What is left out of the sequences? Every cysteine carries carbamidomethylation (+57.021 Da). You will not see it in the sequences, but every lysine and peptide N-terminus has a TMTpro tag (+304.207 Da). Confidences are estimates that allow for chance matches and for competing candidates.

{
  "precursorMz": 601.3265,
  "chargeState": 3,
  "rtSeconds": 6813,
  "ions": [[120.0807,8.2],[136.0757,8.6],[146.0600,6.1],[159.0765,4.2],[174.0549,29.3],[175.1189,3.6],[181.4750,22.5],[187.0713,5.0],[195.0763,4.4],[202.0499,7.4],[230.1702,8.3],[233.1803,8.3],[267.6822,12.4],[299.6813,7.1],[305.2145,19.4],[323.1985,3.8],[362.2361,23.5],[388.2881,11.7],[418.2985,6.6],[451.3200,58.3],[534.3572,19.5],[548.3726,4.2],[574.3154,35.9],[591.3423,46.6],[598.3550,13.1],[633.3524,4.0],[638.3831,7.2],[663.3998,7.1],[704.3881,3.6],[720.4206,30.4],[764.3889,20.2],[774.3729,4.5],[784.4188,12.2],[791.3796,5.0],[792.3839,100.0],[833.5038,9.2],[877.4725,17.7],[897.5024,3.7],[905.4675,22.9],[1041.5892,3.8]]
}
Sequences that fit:
* GPDW[Dioxidation]ILGEM[Oxidation]K (0.90)
Calculated mass: 1800.9577 Da
Explained intensity: 68%
Cleavages seen: 7 of 9
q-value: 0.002
Protein match: NADH dehydrogenase [ubiquinone] flavoprotein 1, mitochondrial (Ndufv1, Q91YT0)
Residues: 72-81
Species: Mus musculus
Residues whose order the peaks leave open: P2-D3, G7-E8
Marked peaks: {"159.0765": "internal GE-28", "187.0713": "internal GE", "267.6822": "y2-64^2", "299.6813": "y2^2", "305.2145": "tag ion", "362.2361": "b1", "451.3200": "y1", "534.3572": "y2-64", "574.3154": "b3", "598.3550": "y2", "663.3998": "y3-64", "720.4206": "y4-64", "764.3889": "a4", "774.3729": "b4-18", "784.4188": "y4", "792.3839": "b4", "833.5038": "y5-64", "877.4725": "a5", "897.5024": "y5", "905.4675": "b5"}

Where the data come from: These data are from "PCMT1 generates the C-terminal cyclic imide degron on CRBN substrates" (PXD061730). The study covers Homo sapiens and Mus musculus. Conditions of this sample: run type: fraction series; material: hippocampus; tmt channels: wild type and Crbn knockout mice (4 each); fraction: 14. The peptides come from proteins digested with trypsin. Precursors were fragmented using HCD; instrument: Orbitrap Eclipse.